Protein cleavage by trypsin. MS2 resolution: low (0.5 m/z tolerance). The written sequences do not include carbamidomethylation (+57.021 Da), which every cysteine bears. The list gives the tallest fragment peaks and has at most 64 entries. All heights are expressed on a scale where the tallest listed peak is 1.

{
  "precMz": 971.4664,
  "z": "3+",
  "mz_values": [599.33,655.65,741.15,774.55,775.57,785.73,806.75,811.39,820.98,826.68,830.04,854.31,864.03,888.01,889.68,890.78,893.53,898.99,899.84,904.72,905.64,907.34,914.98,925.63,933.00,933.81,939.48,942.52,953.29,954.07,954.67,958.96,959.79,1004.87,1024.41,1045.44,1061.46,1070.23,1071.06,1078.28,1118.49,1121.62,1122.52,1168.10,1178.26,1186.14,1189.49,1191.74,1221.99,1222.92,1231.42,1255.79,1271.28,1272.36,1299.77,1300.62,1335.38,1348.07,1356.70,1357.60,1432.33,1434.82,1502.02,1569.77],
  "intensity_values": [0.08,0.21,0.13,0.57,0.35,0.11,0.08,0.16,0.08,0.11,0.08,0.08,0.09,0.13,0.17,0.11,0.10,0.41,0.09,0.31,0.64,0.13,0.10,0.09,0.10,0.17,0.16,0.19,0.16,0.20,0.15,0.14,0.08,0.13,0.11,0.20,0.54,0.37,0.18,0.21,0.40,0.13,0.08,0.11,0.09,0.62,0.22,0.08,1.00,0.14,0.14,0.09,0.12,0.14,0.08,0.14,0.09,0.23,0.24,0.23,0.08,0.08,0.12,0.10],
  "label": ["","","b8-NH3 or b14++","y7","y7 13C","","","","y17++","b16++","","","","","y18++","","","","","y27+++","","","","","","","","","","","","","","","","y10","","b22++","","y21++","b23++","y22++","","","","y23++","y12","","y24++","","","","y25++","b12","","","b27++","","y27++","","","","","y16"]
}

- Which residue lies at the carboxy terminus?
  The residue is lysine (K).

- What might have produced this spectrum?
  - TVNGVAESVDYHAHGDAGSGTIPYAQAPK (99%)

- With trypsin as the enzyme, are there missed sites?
  No site was missed.

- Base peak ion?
  Assignment for m/z 1221.99: y24++, i.e. the last 24 residues (AESVDYHAHGDAGSGTIPYAQAPK), charge 2+.

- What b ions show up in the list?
  b12, b16, b22, b23 and b27.

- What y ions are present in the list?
  y7, y10, y12, y16, y17, y18, y21, y22, y23, y24, y25 and y27.